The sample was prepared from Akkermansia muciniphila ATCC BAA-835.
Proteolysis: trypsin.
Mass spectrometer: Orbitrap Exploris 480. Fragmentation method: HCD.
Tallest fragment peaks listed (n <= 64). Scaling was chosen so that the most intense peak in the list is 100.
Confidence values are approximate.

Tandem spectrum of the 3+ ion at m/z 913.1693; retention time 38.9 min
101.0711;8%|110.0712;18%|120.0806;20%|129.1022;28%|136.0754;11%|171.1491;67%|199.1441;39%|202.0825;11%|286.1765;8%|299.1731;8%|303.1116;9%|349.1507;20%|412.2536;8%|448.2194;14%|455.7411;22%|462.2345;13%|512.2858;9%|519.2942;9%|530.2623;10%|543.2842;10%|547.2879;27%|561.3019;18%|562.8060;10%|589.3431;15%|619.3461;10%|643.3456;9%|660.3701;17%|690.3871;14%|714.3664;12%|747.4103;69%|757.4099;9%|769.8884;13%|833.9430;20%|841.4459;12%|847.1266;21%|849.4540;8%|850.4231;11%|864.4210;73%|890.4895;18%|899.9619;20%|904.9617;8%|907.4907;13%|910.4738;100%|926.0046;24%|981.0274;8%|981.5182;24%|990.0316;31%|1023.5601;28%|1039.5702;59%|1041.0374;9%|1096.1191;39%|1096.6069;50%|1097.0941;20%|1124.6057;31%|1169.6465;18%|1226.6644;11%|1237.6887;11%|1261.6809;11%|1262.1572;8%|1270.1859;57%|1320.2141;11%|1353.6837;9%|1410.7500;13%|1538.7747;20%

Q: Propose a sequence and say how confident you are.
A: VVSNFIVQALKGEDITIYGTGKQTR (confidence 0.99)

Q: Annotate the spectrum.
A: 101.0711 imm(Q); 120.0806 imm(F); 136.0754 imm(Y); 171.1491 a2; 199.1441 b2; 202.0825 internal SN; 286.1765 b3; 299.1731 internal VQA; 349.1507 internal SNF; 412.2536 internal IVQA; 448.2194 internal VSNF; 455.7411 y8(2+); 462.2345 internal SNFI; 512.2858 y9(2+); 519.2942 a5; 530.2623 b5-NH3; 547.2879 b5; 562.8060 y10(2+); 589.3431 y5; 619.3461 y11(2+); 643.3456 b6-NH3; 660.3701 b6; 690.3871 y6; 747.4103 y7; 769.8884 y14(2+); 833.9430 y15(2+); 847.1266 y23(3+); 849.4540 b16-NH3(2+); 890.4895 y16(2+); 907.4907 p-NH3(3+); 910.4738 y8; 926.0046 y17(2+); 981.0274 y18-H2O(2+); 981.5182 y18-NH3(2+); 990.0316 y18(2+); 1023.5601 y9; 1039.5702 y19(2+); 1096.1191 y20(2+); 1124.6057 y10; 1169.6465 y21(2+); 1226.6644 y22(2+); 1237.6887 y11; 1261.6809 y23-NH3(2+); 1270.1859 y23(2+); 1538.7747 y14